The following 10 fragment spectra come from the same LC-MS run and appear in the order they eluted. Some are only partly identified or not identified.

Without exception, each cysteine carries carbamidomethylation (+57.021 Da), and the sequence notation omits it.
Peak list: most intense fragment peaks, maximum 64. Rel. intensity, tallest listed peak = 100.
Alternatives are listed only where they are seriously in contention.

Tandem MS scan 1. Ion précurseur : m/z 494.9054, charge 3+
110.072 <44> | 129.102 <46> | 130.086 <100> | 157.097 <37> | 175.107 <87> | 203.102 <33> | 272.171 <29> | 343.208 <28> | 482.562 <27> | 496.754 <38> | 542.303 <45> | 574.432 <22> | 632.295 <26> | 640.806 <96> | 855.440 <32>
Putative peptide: TTNSSHANGAAQAPR [0.90]
Matched peaks: 110.072 [Imm-H]; 175.107 [a2]; 203.102 [b2]; 272.171 [y2]; 343.208 [y3]; 496.754 [y10++]; 542.303 [y5]; 632.295 [y13-NH3++]; 640.806 [y13++]; 855.440 [y9]

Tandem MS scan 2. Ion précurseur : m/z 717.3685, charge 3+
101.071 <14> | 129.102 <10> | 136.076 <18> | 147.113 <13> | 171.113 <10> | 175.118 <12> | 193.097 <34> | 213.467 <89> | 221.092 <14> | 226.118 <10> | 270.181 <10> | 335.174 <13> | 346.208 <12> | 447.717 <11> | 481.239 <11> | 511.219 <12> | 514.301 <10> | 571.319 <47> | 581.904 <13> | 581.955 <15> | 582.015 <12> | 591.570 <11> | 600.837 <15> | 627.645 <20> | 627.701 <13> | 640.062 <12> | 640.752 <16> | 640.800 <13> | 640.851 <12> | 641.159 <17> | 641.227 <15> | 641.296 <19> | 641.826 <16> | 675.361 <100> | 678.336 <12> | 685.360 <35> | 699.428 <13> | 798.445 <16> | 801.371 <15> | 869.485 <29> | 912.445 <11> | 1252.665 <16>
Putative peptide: QAASTSGPTPPASQALNPQAQK [0.90]
Matched peaks: 101.071 [a1]; 129.102 [y1-H2O]; 147.113 [y1]; 346.208 [y3]; 481.239 [internal PPASQ]; 571.319 [y5]; 675.361 [y13++]; 685.360 [y6]; 798.445 [y7]; 801.371 [b9]; 869.485 [y8]; 1252.665 [y12]

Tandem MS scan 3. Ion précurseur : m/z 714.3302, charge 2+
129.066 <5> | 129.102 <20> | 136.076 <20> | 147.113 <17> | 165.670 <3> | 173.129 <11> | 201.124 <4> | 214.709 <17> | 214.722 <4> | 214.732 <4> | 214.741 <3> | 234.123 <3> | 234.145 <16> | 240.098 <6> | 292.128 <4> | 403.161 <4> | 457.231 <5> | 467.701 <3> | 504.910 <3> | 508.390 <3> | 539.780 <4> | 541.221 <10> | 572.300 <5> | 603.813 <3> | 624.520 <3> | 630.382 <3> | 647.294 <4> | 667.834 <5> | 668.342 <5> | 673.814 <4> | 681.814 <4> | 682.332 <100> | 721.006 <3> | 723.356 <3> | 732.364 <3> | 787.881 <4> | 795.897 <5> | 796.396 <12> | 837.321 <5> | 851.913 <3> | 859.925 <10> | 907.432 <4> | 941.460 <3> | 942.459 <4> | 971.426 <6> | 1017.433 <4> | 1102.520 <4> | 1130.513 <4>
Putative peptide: NWRPYCGM[+15.9949]LSK [0.98]
Matched peaks: 129.102 [y1-H2O]; 136.076 [Imm-Y]; 147.113 [y1]; 234.145 [y2]; 457.231 [b3]; 467.701 [b7++]; 541.221 [b8++]; 682.332 [precursor-CH4SO++]; 907.432 [y8-CH4SO]; 971.426 [y8]; 1017.433 [b8-CH4SO]; 1130.513 [b9-CH4SO]

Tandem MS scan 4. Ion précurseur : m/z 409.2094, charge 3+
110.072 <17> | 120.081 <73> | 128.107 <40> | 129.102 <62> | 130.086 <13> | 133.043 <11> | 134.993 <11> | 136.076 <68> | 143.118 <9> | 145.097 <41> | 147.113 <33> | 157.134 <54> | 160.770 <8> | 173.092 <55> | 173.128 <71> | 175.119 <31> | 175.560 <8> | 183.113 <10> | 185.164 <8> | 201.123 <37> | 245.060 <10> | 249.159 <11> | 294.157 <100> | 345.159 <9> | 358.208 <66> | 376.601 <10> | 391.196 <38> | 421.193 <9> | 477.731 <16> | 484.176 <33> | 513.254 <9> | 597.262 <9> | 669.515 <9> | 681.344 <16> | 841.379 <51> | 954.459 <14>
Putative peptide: VTALCWHPNK [0.99]
Matched peaks: 110.072 [Imm-H]; 129.102 [y1-H2O]; 130.086 [y1-NH3]; 133.043 [Imm-C(cam)]; 147.113 [y1]; 173.128 [a2]; 183.113 [b2-H2O]; 201.123 [b2]; 345.159 [internal ALC]; 358.208 [y3]; 421.193 [y6++]; 477.731 [y7++]; 484.176 [internal CWH]; 513.254 [y8++]; 597.262 [internal LCWH]; 681.344 [y5]; 841.379 [y6]; 954.459 [y7]

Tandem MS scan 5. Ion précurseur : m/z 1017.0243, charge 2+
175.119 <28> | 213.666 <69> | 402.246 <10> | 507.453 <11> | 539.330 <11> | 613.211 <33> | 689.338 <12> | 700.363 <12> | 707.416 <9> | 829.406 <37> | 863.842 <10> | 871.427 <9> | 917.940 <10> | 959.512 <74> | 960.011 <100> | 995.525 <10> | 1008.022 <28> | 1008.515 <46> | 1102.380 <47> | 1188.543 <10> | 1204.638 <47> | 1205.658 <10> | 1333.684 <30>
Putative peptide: DVTLRDEPGSQQPAPGPIR [0.90]
Matched peaks: 175.119 [y1]; 539.330 [y5]; 700.363 [b6]; 707.416 [y7]; 829.406 [b7]; 959.512 [y18++]; 960.011 [y18++ 13C]; 1008.022 [precursor-H2O++]; 1008.515 [precursor-NH3++]; 1204.638 [y12]; 1333.684 [y13]

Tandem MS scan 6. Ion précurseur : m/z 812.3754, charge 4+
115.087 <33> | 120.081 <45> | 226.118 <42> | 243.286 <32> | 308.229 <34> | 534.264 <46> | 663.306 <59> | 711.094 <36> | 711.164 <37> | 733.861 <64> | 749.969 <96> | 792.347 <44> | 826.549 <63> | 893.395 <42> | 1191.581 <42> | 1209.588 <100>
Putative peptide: AAFTTPDHAPLSPQSSVASSGSEQTEEQGSSR [0.60] / something else [0.40]
Matched peaks: 115.087 [a2]; 120.081 [Imm-F]; 226.118 [internal PQ]; 534.264 [y5]; 663.306 [y6]; 792.347 [y7]; 893.395 [y8]; 1191.581 [b12-H2O]; 1209.588 [b12]

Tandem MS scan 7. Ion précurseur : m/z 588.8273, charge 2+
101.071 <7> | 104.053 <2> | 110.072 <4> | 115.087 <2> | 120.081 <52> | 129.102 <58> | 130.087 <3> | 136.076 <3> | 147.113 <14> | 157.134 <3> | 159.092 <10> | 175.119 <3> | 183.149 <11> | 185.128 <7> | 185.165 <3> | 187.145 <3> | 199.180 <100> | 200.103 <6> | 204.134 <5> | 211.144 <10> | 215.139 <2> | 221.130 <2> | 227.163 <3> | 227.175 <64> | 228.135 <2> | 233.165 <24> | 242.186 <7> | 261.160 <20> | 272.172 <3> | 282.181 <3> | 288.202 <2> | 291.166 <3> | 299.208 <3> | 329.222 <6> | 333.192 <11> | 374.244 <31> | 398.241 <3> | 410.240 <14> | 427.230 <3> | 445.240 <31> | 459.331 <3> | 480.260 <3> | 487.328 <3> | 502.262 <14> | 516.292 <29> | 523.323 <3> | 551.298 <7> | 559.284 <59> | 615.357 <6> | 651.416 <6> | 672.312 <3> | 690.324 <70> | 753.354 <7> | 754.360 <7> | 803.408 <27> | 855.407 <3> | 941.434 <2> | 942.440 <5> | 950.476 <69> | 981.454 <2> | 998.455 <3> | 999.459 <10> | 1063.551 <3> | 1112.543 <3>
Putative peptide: IIFLMGGPGSGK [0.99]
Matched peaks: 104.053 [Imm-M]; 120.081 [Imm-F]; 129.102 [y1-H2O]; 130.087 [y1-NH3]; 147.113 [y1]; 199.180 [a2]; 204.134 [y2]; 227.175 [b2]; 233.165 [internal IF-CO]; 261.160 [internal IF]; 291.166 [y3]; 374.244 [b3]; 427.230 [y5-H2O]; 445.240 [y5]; 459.331 [a4]; 487.328 [b4]; 502.262 [y6]; 559.284 [y7]; 672.312 [y8-H2O]; 690.324 [y8]; 803.408 [y9]; 950.476 [y10]; 1063.551 [y11]

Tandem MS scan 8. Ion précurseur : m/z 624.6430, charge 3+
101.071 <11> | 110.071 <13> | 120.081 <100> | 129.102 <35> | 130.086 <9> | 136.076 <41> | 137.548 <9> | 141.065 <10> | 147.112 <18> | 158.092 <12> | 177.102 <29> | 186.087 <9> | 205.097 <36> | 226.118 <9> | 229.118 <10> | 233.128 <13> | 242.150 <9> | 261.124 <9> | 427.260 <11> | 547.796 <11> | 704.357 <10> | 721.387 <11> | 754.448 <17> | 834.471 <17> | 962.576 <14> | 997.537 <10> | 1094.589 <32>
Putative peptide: NASYNLDPYIQEFGIK [0.90]
Matched peaks: 101.071 [Imm-Q]; 120.081 [Imm-F]; 129.102 [y1-H2O]; 130.086 [y1-NH3]; 136.076 [Imm-Y]; 147.112 [y1]; 158.092 [a2]; 177.102 [internal FG-CO]; 186.087 [b2]; 205.097 [internal FG]; 229.118 [internal LD]; 233.128 [internal PY-CO]; 242.150 [internal IQ]; 261.124 [internal PY]; 547.796 [y9++]; 704.357 [y6-NH3]; 721.387 [y6]; 834.471 [y7]; 997.537 [y8]; 1094.589 [y9]

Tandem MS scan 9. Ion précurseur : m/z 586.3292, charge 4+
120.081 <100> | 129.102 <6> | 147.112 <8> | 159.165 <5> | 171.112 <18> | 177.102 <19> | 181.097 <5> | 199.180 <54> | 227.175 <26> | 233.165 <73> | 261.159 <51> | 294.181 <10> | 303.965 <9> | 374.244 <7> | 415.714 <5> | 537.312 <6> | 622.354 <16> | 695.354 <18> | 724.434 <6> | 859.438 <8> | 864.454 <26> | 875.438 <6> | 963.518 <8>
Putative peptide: FLIIPLHSLM[+15.9949]PTVNQTQVFK [0.90]
Matched peaks: 120.081 [Imm-F]; 129.102 [y1-H2O]; 147.112 [y1]; 199.180 [internal LI-CO]; 227.175 [internal LI]; 233.165 [a2]; 261.159 [b2]; 294.181 [y2]; 374.244 [b3]; 622.354 [y5]; 695.354 [internal PLHSLM[+15.9949]]; 864.454 [y7]; 963.518 [y8]

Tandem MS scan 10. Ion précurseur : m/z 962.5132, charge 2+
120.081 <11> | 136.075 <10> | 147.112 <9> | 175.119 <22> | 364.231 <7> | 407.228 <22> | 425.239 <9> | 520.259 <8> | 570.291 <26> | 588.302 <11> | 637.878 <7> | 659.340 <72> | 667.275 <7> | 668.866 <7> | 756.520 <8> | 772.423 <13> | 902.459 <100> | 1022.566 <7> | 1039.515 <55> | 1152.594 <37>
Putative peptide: [-17.0265]-QLLSYALIHPATTLEDR [0.90]
Matched peaks: 136.075 [Imm-Y]; 175.119 [y1]; 364.231 [internal LIH]; 407.228 [b4-H2O]; 425.239 [b4]; 520.259 [y9++]; 570.291 [b5-H2O]; 588.302 [b5]; 659.340 [b6]; 668.866 [y12++]; 772.423 [b7]; 902.459 [y8]; 1022.566 [b9]; 1039.515 [y9]; 1152.594 [y10]

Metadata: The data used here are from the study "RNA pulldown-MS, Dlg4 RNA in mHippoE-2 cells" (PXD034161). Sample organism: Mus musculus. The study seeks RNA-binding proteins that prefer m6A-modified RNA, using a biotinylated RNA bait from a known m6A site in the Dlg4 (PSD-95) mRNA 3'-UTR. Lysates of a mouse hippocampal cell line were pulled down with m6A-RNA, unmodified A-RNA or no RNA, and the eluates were compared by proteomics. Sample details: strain: mHippoE-2; material: hippocampal cell line lysate; extract: RNA pulldown, streptavidin-agarose, biotin elution. Protein digestion was performed with trypsin. These spectra were measured on Q Exactive HF.